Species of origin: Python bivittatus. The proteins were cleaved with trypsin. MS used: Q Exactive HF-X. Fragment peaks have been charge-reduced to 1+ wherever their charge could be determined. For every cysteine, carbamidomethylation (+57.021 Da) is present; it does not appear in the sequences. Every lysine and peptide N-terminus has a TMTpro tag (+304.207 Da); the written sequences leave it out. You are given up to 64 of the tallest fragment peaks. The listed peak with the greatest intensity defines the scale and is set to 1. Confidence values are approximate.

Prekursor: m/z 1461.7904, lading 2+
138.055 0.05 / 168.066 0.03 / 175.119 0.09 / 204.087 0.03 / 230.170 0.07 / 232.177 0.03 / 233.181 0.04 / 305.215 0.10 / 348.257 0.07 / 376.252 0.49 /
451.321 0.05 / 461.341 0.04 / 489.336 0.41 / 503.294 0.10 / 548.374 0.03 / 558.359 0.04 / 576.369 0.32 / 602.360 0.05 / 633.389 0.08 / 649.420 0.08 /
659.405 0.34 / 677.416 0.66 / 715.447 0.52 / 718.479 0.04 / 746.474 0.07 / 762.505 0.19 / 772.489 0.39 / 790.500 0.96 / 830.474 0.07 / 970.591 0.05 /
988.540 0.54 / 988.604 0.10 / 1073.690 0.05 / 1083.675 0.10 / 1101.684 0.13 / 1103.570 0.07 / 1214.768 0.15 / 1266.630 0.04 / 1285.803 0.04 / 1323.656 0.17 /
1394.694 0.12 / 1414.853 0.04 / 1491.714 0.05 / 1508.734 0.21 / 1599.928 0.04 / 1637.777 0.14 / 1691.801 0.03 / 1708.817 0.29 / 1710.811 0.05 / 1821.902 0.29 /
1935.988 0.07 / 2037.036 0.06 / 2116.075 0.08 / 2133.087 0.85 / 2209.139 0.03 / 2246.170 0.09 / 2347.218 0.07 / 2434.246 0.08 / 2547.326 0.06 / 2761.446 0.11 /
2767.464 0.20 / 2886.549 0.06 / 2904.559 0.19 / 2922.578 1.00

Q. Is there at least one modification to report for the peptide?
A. No modification to report.

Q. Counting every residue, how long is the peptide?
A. Length: 25 residues.

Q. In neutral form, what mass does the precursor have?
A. The neutral mass is 2921.566 Da, from (m/z − 1.00728) × 2.

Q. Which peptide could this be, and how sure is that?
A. ALSTLPTIIAENAGYDSADLVSQLR, probability 0.99

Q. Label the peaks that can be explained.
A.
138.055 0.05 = n/a / 168.066 0.03 = n/a / 175.119 0.09 = y1 / 204.087 0.03 = n/a / 230.170 0.07 = n/a / 232.177 0.03 = n/a / 233.181 0.04 = n/a / 305.215 0.10 = cleaved tag / 348.257 0.07 = a1 / 376.252 0.49 = b1 /
451.321 0.05 = n/a / 461.341 0.04 = a2 / 489.336 0.41 = b2 / 503.294 0.10 = y4 / 548.374 0.03 = a3 / 558.359 0.04 = b3-H2O / 576.369 0.32 = b3 / 602.360 0.05 = y5 / 633.389 0.08 = n/a / 649.420 0.08 = a4 /
659.405 0.34 = b4-H2O / 677.416 0.66 = b4 / 715.447 0.52 = y6 / 718.479 0.04 = n/a / 746.474 0.07 = n/a / 762.505 0.19 = a5 / 772.489 0.39 = b5-H2O / 790.500 0.96 = b5 / 830.474 0.07 = y7 / 970.591 0.05 = b7-H2O /
988.540 0.54 = y9 / 988.604 0.10 = b7 / 1073.690 0.05 = a8 / 1083.675 0.10 = b8-H2O / 1101.684 0.13 = b8 / 1103.570 0.07 = y10 / 1214.768 0.15 = b9 / 1266.630 0.04 = y11 / 1285.803 0.04 = b10 / 1323.656 0.17 = y12 /
1394.694 0.12 = y13 / 1414.853 0.04 = b11 / 1491.714 0.05 = y14-NH3 / 1508.734 0.21 = y14 / 1599.928 0.04 = b13 / 1637.777 0.14 = y15 / 1691.801 0.03 = y16-NH3 / 1708.817 0.29 = y16 / 1710.811 0.05 = n/a / 1821.902 0.29 = y17 /
1935.988 0.07 = n/a / 2037.036 0.06 = n/a / 2116.075 0.08 = y20-NH3 / 2133.087 0.85 = y20 / 2209.139 0.03 = n/a / 2246.170 0.09 = y21 / 2347.218 0.07 = y22 / 2434.246 0.08 = y23 / 2547.326 0.06 = y24 / 2761.446 0.11 = n/a /
2767.464 0.20 = n/a / 2886.549 0.06 = n/a / 2904.559 0.19 = n/a / 2922.578 1.00 = precursor

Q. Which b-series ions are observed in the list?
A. b1, b2, b3, b4, b5, b7, b8, b9, b10, b11 and b13.

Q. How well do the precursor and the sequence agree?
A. Using the theoretical m/z of 1461.7908, one obtains an error of -0.3 ppm.

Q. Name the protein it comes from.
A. T-complex protein 1 subunit beta (CCT2, A0A9F2MXC5), residues 442 to 466.